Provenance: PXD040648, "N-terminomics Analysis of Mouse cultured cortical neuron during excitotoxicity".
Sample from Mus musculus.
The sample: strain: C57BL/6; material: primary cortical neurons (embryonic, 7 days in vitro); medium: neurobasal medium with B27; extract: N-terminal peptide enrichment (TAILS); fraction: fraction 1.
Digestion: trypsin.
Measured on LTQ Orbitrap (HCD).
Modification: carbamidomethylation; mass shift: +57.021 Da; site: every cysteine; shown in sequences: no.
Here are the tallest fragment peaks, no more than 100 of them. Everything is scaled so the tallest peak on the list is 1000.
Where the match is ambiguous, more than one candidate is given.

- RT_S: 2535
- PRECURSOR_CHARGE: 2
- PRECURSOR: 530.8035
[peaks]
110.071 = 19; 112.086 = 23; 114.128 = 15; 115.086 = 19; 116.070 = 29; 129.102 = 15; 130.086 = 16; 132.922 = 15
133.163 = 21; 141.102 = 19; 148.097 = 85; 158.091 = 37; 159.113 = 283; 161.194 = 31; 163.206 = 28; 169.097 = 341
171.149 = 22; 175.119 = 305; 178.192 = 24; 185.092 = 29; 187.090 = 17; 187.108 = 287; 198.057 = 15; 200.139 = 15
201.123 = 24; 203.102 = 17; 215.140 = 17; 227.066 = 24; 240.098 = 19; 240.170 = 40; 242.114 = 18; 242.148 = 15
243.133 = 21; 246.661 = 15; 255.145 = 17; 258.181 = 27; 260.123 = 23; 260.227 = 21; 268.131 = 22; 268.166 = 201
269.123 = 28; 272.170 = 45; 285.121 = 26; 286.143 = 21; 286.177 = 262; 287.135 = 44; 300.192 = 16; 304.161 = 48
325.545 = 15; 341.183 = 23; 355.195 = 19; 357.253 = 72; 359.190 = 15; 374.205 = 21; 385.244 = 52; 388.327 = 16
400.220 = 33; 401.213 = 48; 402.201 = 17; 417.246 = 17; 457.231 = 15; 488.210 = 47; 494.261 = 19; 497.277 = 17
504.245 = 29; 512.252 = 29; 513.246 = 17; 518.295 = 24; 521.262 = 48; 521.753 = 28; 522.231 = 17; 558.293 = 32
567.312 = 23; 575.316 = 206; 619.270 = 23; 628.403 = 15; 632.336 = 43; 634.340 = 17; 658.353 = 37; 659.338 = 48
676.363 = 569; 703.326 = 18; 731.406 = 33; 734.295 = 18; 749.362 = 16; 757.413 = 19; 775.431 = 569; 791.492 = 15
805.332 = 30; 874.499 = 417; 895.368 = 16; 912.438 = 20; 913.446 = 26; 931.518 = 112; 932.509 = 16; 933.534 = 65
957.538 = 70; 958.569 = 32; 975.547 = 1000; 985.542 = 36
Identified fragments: y1 175.119, y2 304.161, y3 417.246, y4 518.295, y5 575.316, y6 676.363, y7 775.431, y8 874.499, y9 975.547, b2 187.108, b3 286.177, b4 385.244, y1-NH3 158.091, y2-NH3 287.135, y3-NH3 400.220, y5-NH3 558.293, y6-H2O 658.353, y6-NH3 659.338, y7-H2O 757.413, y9-H2O 957.538, b2-H2O 169.097, b3-H2O 268.166, a2 159.113, a3 258.181, internal TV 201.123, internal TL 215.140, internal TGT-H2O 242.114, internal LE 243.133, internal TGT 260.123, internal TVV 300.192, internal VTGT 359.190, immonium R-NH3 112.086
Peptide candidates:
  (+28.03)-GTVVTGTLER, probability 90%
Calculated monoisotopic mass: 1059.5924 Da; Bonds covered: 9 of 9; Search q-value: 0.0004; Protein match: Elongation factor Tu, mitochondrial (Tufm, Q8BFR5); Species: Mus musculus; Precursor neutral mass: 1059.592 Da; Order taken from the database: none